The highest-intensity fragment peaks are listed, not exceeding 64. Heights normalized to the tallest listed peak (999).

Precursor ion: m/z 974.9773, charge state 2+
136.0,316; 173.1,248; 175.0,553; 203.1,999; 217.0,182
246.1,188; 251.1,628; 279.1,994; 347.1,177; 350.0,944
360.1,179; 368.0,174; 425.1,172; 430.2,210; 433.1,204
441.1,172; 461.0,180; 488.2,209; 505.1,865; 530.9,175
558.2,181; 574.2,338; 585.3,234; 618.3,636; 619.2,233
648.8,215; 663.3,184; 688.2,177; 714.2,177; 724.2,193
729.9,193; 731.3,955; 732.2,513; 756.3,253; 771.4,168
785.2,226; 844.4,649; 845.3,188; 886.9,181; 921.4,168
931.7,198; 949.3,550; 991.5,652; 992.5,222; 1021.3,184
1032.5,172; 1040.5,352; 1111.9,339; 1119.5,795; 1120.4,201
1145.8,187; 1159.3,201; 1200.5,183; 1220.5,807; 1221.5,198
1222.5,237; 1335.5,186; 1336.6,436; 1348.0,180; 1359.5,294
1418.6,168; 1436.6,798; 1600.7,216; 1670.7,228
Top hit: FMAYTDTQFILLGTGDR - 99%
PTMs: none | Elemental formula: C88H133N21O27S | Theoretical neutral mass: 1947.9400 Da | Precursor mass error: -0.0 ppm | Bonds covered: 13 of 16 | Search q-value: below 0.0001 | Source protein: Glycogen synthase (glgA, Q113E3) | Measured neutral mass: 1947.940 Da
Fragment annotation:
136.0,316 immonium Y; 173.1,248 n/a; 175.0,553 y1; 203.1,999 n/a; 217.0,182 n/a
246.1,188 n/a; 251.1,628 a2; 279.1,994 b2; 347.1,177 y3; 350.0,944 b3
360.1,179 n/a; 368.0,174 n/a; 425.1,172 n/a; 430.2,210 n/a; 433.1,204 n/a
441.1,172 n/a; 461.0,180 n/a; 488.2,209 y5-17; 505.1,865 y5; 530.9,175 n/a
558.2,181 n/a; 574.2,338 n/a; 585.3,234 n/a; 618.3,636 y6; 619.2,233 y6 iso1
648.8,215 n/a; 663.3,184 n/a; 688.2,177 n/a; 714.2,177 y7-17; 724.2,193 n/a
729.9,193 n/a; 731.3,955 y7; 732.2,513 y7 iso1; 756.3,253 n/a; 771.4,168 n/a
785.2,226 n/a; 844.4,649 y8; 845.3,188 y8 iso1; 886.9,181 n/a; 921.4,168 n/a
931.7,198 n/a; 949.3,550 n/a; 991.5,652 y9; 992.5,222 y9 iso1; 1021.3,184 n/a
1032.5,172 n/a; 1040.5,352 n/a; 1111.9,339 n/a; 1119.5,795 y10; 1120.4,201 y10 iso1
1145.8,187 n/a; 1159.3,201 n/a; 1200.5,183 b10-18; 1220.5,807 y11; 1221.5,198 y11 iso1
1222.5,237 n/a; 1335.5,186 y12; 1336.6,436 n/a; 1348.0,180 n/a; 1359.5,294 n/a
1418.6,168 y13-18; 1436.6,798 y13; 1600.7,216 n/a; 1670.7,228 y15

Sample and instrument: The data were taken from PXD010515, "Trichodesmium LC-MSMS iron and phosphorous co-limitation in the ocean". Taxonomy: Trichodesmium erythraeum IMS101. The peptides come from proteins digested with trypsin. The experiment used Orbitrap Fusion as its mass spectrometer. Fragment masses are of low resolution, good to about 0.5 m/z.